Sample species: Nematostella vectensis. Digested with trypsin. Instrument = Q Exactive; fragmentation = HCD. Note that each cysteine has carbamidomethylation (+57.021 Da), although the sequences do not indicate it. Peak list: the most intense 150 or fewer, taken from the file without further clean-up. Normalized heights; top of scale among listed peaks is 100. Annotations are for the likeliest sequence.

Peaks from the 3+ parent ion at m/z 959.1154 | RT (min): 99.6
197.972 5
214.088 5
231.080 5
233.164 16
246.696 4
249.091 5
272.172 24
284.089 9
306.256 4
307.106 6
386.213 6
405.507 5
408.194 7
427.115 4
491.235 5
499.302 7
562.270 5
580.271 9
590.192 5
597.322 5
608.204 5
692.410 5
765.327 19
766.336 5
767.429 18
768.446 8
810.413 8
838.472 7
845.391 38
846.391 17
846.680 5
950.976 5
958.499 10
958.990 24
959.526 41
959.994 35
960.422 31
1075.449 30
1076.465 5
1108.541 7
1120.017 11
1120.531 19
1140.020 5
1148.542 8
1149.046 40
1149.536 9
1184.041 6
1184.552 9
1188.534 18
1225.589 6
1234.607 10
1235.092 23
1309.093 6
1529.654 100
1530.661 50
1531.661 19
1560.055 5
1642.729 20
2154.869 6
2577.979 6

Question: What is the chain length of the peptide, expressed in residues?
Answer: The peptide is 25 residues long.

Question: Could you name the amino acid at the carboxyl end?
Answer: Arginine, symbol R.

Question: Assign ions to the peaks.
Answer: 231.08 int(M[Oxidation]T-H2O), 233.16 a2, 249.09 int(M[Oxidation]T), 272.17 y2, 386.21 y3, 408.19 b3, 491.24 b4-H2O, 499.30 y4, 562.27 b5-H2O, 580.27 b5, 597.32 int(PLEEK), 765.33 y13++, 845.39 y7, 846.39 y7 iso1, 1075.45 y9, 1120.02 y19++, 1140.02 y20-NH3++, 1148.54 y20++, 1184.04 y21++, 1184.55 y21++ iso1, 1188.53 y10, 1225.59 y22-H2O++, 1234.61 y22++, 1529.65 y13, 1530.66 y13 iso1, 1531.66 y13 iso2, 1642.73 y14

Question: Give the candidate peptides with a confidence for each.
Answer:
#1 LFM[Oxidation]TAGPLEEKLPEDIDDGCEINPR: 90%

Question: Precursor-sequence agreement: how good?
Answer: The error is -6.0 ppm, given a calculated m/z of 959.1211.